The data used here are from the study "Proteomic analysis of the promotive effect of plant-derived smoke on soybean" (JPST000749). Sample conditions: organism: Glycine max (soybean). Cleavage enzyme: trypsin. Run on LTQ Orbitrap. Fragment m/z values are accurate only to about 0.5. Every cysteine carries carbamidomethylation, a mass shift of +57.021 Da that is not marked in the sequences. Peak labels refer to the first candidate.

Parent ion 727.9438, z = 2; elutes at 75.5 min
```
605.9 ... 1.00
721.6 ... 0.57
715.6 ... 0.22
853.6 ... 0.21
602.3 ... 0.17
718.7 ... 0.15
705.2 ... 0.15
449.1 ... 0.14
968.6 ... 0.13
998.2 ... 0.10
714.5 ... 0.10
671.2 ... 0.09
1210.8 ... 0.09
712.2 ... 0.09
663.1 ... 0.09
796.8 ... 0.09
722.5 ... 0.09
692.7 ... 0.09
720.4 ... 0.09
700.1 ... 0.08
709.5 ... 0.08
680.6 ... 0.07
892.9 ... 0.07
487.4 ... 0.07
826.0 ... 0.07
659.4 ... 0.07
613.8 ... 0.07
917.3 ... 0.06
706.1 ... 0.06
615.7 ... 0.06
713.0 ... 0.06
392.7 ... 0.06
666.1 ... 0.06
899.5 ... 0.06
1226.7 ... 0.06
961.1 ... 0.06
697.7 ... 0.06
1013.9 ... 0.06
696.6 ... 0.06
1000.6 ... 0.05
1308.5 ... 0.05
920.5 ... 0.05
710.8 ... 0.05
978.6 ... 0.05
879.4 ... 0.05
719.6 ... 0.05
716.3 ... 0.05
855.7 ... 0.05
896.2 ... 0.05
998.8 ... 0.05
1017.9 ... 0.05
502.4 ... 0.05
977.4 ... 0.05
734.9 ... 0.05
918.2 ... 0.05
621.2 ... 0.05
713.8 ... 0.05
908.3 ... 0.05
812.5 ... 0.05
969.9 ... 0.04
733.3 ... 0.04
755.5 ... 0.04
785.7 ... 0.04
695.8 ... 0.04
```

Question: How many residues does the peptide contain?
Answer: A total of 13 residues.

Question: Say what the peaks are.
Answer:
y4 487.4
b5 602.3
y11^2+ 605.9
b6 659.4
y8 853.6
b9 968.6
y9 1000.6
y11 1210.8

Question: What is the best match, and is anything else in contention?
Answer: MLPLFGPLVQLVK (prob. 99%)

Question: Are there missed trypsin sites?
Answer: None.

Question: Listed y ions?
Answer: y4, y8, y9 and y11.

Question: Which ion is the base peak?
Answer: The signal at m/z 605.9 is annotated y11^2+: the last 11 residues (PLFGPLVQLVK), charge 2+.